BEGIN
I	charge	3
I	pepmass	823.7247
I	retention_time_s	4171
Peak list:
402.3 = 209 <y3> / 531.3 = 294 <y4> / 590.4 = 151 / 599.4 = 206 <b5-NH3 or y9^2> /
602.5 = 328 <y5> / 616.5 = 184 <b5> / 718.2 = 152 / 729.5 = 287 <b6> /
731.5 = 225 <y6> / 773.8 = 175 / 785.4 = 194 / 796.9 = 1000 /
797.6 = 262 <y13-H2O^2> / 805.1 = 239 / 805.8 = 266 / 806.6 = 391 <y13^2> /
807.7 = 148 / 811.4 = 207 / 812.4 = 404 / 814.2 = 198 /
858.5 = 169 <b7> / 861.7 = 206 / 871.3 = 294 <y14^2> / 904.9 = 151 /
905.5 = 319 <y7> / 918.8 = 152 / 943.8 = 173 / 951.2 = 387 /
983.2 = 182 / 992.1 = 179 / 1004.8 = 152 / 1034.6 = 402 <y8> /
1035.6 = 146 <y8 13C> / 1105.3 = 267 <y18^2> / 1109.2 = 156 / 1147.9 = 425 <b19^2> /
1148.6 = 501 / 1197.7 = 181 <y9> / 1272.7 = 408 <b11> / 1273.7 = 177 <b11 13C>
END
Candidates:
1. IFNIQLEDEGLYEC(pam)EAENIR [probable]
Modifications: propionamide on C14 | Chemical formula: C107H165N27O38S | Theoretical neutral mass: 2468.1530 Da | Precursor error: -0.3 ppm | Matched intensity: 49% | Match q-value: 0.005 | Source protein: Contactin-1 (Cntn1, P12960) | Location: 297-316 | Taxon: Mus musculus | Precursor neutral mass: 2468.152 Da

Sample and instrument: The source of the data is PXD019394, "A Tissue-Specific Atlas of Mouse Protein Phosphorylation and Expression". The analysed material came from Mus musculus. Conditions of this sample: run type: fraction series; material: brain; extract: whole proteome, in-gel tryptic digest; fraction: 4. Protein cleavage by trypsin. Which instrument and fragmentation? LTQ Orbitrap and CID. The fragment scans are low resolution (about ±0.5 m/z).